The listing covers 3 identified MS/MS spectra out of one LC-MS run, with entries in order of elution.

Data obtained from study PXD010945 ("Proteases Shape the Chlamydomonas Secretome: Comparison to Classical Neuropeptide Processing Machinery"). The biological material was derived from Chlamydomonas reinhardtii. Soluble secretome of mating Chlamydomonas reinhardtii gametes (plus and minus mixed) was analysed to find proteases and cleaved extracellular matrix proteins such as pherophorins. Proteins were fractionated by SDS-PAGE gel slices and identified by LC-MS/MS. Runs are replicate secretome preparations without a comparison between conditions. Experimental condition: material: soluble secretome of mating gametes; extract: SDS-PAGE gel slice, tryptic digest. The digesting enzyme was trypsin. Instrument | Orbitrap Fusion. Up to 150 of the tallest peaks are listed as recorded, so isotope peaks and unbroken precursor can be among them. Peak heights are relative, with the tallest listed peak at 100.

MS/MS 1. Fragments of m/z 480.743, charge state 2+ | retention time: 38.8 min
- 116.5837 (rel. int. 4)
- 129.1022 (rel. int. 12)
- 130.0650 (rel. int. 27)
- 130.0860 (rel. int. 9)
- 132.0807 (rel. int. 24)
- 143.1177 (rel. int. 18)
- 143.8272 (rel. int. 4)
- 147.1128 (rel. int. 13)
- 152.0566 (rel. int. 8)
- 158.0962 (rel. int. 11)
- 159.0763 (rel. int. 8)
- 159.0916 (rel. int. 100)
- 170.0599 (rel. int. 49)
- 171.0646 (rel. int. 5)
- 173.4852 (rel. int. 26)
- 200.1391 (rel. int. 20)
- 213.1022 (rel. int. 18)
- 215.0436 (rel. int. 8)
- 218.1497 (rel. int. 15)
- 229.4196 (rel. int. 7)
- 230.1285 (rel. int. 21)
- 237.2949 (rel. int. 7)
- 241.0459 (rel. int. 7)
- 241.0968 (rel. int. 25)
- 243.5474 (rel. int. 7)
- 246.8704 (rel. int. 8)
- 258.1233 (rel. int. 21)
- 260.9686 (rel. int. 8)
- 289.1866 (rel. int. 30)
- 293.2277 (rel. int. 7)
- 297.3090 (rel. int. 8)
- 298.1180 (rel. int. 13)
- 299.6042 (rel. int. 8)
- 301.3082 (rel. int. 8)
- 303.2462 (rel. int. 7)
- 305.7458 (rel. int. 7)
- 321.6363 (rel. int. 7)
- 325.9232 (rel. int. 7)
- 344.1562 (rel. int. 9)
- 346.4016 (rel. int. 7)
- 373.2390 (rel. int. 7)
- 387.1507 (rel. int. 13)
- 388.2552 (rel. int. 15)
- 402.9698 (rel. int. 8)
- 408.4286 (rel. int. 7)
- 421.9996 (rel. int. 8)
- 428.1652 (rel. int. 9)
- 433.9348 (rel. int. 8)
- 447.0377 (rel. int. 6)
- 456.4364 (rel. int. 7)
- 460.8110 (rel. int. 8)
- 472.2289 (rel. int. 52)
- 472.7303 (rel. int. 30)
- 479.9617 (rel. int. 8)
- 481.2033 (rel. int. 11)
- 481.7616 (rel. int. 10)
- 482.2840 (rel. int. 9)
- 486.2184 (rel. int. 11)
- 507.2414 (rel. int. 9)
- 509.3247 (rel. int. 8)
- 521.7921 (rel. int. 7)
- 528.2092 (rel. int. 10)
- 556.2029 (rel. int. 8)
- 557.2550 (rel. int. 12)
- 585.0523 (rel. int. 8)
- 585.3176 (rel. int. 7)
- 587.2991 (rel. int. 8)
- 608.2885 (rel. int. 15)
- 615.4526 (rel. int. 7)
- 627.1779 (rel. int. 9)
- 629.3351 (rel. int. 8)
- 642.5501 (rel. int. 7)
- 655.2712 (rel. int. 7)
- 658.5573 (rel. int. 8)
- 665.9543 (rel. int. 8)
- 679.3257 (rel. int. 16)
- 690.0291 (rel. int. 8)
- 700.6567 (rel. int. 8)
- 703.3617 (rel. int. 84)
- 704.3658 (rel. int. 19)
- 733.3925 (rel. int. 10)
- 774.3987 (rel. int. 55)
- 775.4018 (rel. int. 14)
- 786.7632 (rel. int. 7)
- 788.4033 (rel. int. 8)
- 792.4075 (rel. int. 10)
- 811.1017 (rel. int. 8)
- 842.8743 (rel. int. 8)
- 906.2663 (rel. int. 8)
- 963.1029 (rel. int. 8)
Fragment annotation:
- 147.1128: y1
- 218.1497: y2
- 289.1866: y3
- 388.2552: y4
- 703.3617: y7
- 774.3987: y8
- 258.1233: b2
- 129.1022: y1-H2O
- 130.0860: y1-NH3
- 200.1391: y2-H2O
- 230.1285: a2
- 472.2289: precursor-NH3 2+
- 387.1507: internal AGEE
- 159.0916: immonium W
- 472.7303: precursor-NH3 2+ isotope
- 704.3658: y7 isotope
- 775.4018: y8 isotope
Leading candidate: WAGEEVAAK
Reliability: 99%
Chemical formula: C43H65N11O14
Organism: Chlamydomonas reinhardtii

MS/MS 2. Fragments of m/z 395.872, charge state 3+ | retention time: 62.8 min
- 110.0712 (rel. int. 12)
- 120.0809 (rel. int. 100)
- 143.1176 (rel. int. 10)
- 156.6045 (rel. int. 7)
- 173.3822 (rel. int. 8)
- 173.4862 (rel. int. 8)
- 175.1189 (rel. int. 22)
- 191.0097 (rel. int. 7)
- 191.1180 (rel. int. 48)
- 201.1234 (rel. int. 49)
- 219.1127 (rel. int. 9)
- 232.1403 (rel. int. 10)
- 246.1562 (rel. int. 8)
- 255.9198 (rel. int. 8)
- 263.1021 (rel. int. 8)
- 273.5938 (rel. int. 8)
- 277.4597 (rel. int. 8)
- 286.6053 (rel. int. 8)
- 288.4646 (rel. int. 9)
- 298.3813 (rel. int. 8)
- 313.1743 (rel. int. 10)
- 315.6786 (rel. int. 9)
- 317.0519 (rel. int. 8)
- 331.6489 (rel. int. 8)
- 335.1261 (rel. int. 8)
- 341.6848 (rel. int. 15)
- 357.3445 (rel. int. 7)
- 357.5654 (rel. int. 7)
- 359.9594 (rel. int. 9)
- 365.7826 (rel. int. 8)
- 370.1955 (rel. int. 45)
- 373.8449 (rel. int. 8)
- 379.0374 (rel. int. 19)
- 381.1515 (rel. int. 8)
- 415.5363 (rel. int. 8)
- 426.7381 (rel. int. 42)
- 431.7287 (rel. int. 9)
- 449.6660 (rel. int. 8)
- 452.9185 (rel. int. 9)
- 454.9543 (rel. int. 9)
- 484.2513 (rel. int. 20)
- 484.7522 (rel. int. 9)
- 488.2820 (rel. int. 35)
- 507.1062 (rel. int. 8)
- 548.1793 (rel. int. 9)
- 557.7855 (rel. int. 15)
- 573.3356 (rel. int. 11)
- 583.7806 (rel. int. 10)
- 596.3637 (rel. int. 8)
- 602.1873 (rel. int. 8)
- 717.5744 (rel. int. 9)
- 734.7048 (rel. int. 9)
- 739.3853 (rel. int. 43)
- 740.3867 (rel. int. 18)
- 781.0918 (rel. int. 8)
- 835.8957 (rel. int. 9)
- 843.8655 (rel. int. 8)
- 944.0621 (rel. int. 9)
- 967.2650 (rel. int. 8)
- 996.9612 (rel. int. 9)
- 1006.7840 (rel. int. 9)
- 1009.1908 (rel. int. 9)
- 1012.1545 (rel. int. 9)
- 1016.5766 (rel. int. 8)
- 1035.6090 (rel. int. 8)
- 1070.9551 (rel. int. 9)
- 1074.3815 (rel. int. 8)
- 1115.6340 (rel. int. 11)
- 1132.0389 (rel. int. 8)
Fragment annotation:
- 175.1189: y1
- 246.1562: y2
- 488.2820: y4
- 313.1743: y5 2+
- 341.6848: y6 2+
- 739.3853: y7
- 370.1955: y7 2+
- 426.7381: y8 2+
- 484.2513: y9 2+
- 557.7855: y10 2+
- 219.1127: b2
- 191.1180: a2
- 263.1021: internal FD
- 381.1515: internal GGHE
- 110.0712: immonium H
- 120.0809: immonium F
- 484.7522: y9 2+ isotope
- 740.3867: y7 isotope
Leading candidate: AFDLGGHEIAR
Reliability: 99%
Chemical formula: C52H80N16O16
Organism: Chlamydomonas reinhardtii

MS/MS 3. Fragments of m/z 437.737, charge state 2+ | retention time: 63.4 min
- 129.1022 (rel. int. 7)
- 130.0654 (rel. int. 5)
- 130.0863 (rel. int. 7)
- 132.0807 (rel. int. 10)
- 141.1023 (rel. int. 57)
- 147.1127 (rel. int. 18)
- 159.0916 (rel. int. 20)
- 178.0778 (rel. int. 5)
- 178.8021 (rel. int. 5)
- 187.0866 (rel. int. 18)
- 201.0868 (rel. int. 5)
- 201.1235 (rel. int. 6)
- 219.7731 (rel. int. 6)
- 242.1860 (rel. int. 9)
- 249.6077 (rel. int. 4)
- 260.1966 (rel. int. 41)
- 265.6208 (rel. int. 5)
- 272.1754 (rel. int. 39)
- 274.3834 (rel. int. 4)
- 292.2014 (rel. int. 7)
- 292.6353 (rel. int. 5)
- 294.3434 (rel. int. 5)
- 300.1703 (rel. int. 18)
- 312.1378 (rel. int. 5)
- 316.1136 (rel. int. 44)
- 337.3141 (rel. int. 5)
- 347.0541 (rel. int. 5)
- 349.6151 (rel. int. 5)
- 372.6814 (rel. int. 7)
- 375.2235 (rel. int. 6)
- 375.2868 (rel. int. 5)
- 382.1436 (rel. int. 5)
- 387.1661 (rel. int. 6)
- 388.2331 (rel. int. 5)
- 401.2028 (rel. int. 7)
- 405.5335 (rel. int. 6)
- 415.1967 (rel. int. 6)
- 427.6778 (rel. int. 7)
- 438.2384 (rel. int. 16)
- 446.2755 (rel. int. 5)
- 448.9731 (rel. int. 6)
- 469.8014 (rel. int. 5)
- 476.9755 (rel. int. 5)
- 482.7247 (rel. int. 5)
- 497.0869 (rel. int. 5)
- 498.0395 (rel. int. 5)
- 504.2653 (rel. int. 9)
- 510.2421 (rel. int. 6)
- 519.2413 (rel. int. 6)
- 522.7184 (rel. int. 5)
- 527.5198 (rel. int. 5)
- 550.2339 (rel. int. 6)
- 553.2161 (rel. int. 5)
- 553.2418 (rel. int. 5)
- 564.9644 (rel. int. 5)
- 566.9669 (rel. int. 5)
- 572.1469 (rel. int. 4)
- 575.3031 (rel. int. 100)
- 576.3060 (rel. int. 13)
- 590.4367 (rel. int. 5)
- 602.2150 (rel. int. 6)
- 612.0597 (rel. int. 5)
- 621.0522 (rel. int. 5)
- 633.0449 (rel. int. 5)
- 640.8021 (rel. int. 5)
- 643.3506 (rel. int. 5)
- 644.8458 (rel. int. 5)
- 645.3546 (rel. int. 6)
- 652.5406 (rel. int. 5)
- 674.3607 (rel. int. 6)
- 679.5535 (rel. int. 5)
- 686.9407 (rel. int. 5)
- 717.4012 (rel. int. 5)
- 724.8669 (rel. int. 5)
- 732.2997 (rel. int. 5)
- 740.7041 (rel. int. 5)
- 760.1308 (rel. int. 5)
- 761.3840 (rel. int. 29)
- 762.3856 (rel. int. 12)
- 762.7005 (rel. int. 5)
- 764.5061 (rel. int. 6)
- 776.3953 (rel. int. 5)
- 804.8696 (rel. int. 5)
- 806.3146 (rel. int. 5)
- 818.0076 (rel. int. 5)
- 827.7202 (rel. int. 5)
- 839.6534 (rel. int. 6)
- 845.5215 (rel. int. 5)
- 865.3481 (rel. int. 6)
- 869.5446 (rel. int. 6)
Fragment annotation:
- 147.1127: y1
- 260.1966: y2
- 375.2235: y3
- 504.2653: y4
- 575.3031: y5
- 761.3840: y6
- 300.1703: b2
- 129.1022: y1-H2O
- 130.0863: y1-NH3
- 242.1860: y2-H2O
- 372.6814: y6-NH3 2+
- 272.1754: a2
- 316.1136: internal AED
- 387.1661: internal WAE
- 159.0916: immonium W
- 576.3060: y5 isotope
- 762.3856: y6 isotope
Leading candidate: LWAEDIK
Reliability: 99%
Chemical formula: C41H63N9O12